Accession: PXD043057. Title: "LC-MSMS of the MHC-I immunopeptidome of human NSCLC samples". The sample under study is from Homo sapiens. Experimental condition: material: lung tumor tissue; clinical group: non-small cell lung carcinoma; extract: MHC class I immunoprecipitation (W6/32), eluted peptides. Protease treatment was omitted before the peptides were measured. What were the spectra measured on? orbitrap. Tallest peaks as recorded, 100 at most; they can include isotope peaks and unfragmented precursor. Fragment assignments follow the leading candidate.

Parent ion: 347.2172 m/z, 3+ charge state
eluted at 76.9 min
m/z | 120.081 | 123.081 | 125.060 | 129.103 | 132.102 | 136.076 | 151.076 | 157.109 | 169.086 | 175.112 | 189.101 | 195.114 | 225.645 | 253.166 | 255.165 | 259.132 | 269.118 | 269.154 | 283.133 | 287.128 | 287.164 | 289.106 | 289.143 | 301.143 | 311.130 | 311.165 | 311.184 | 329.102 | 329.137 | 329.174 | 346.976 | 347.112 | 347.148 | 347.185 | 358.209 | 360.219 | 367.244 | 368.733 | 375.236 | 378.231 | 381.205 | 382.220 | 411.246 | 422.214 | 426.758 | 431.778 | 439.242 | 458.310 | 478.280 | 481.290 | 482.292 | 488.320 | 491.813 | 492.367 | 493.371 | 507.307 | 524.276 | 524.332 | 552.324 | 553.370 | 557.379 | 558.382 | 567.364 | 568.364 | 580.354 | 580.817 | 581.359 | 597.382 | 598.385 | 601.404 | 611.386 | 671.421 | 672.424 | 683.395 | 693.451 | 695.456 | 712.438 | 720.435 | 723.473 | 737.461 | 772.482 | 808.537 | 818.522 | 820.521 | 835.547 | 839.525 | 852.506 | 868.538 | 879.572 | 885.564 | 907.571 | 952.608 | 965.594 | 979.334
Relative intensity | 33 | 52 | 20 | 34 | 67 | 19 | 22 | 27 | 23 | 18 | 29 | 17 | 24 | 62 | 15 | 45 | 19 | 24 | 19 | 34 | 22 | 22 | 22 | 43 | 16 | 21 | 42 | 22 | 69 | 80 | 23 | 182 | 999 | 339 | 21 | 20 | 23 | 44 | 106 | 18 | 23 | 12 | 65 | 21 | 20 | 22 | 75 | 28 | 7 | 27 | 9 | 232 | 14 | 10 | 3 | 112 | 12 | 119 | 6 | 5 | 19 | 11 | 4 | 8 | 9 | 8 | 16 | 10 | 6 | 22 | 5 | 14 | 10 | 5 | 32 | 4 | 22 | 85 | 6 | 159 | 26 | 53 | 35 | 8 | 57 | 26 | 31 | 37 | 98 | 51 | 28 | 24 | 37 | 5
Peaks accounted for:
y1: 132.102
b3: 311.184
y3-NH3: 358.209
y3: 375.236
int PRQ: 382.220
a4: 411.246
b4-NH3: 422.214
b4: 439.242
y4: 488.320
y8 2+: 491.813
a5: 524.332
b5: 552.324
y5: 601.404
y6-NH3: 712.438
y7-NH3: 868.538
y7: 885.564
y8-NH3: 965.594
Candidate sequences:
  GPRQILRSL - 0.99
Modified residues: none
Theoretical neutral mass: 1038.6298 Da
Precursor error: -0.0 ppm
Intensity explained: 21%
From protein: Protocadherin-12 (PCDH12, Q9NPG4)
Protein positions: 927-935
Species: Homo sapiens
Probably mixed in: RPLNVRVAL, charge 3, m/z 346.56; its peaks: b3 367.244, y4 458.310, b4 481.290, y5 557.379, b5 580.354, y6 671.421